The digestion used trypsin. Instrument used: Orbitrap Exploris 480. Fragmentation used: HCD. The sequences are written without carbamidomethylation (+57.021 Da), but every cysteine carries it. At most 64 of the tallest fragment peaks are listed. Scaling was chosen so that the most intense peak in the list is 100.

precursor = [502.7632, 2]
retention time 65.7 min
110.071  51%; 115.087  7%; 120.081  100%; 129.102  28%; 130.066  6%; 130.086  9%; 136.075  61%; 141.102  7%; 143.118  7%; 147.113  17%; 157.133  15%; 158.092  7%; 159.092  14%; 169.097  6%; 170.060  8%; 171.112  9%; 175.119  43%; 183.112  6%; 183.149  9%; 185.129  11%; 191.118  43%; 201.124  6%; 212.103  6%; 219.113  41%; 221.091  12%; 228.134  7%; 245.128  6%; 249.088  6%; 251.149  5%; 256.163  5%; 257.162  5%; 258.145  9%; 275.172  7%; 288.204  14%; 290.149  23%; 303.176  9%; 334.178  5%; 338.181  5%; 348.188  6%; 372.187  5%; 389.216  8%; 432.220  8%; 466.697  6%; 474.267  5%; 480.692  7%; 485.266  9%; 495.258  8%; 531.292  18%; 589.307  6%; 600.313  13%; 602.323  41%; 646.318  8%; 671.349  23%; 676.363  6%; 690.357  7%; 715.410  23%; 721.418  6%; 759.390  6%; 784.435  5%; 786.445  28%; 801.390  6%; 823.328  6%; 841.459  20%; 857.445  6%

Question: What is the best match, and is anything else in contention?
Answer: YGLAYVYR (confidence 99%)

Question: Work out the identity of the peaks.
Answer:
- 136.075: immonium Y
- 158.092: y1-NH3
- 175.119: y1
- 221.091: b2
- 334.178: b3
- 338.181: y2
- 348.188: internal-LAY
- 600.313: y4
- 671.349: y5
- 784.435: y6
- 841.459: y7
Probable co-eluting peptide: AFALAVEAGR/2 at m/z 502.78, with b2 219.113, b3 290.149, y3 303.176, y4 432.220, b5 474.267, y5 531.292, y6 602.323, y7 715.410, y8 786.445